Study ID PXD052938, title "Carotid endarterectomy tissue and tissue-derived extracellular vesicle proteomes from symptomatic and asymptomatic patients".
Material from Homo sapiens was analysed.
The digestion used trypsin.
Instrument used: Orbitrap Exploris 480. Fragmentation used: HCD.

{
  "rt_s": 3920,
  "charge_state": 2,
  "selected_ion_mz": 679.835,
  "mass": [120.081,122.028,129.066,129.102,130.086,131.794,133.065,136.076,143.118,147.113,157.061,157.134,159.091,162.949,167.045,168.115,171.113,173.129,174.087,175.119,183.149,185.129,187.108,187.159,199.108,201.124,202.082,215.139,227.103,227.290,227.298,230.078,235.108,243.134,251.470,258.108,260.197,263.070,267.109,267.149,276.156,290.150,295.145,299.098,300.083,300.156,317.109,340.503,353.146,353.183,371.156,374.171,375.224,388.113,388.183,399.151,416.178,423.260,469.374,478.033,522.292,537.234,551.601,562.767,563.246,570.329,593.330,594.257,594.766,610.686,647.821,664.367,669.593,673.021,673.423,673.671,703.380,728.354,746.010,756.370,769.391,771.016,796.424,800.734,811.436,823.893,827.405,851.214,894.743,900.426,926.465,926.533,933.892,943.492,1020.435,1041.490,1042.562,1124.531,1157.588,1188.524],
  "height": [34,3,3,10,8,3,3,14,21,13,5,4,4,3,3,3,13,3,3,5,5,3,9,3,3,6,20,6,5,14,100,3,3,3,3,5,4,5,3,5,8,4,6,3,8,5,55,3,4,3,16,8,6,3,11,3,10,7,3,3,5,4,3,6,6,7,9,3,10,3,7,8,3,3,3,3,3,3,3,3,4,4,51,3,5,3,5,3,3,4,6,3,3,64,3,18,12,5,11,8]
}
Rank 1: SNDVFPEFYLK
ID confidence: 0.99
Calculated mass: 1357.6554 Da | Explained intensity: 44% | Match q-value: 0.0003 | Protein match: Collagen alpha-3(VI) chain (COL6A3, P12111) | Cleavage: one end was not made by the enzyme
Peak assignments: 943.492 = y7, 317.109 = b3, 796.424 = y6, 120.081 = imm F, 202.082 = b2, 136.076 = imm Y, 147.113 = y1, 1042.562 = y8, 1157.588 = y9, 388.183 = a4, 416.178 = b4, 129.102 = y1-H2O, 130.086 = y1-NH3, 374.171 = int(FPE), 300.083 = b3-NH3, 570.329 = y4, 423.260 = y3, 926.465 = y7-NH3, 563.246 = b5, 537.234 = int(PEFY), 260.197 = y2, 299.098 = b3-H2O, 174.087 = a2, 399.151 = b4-NH3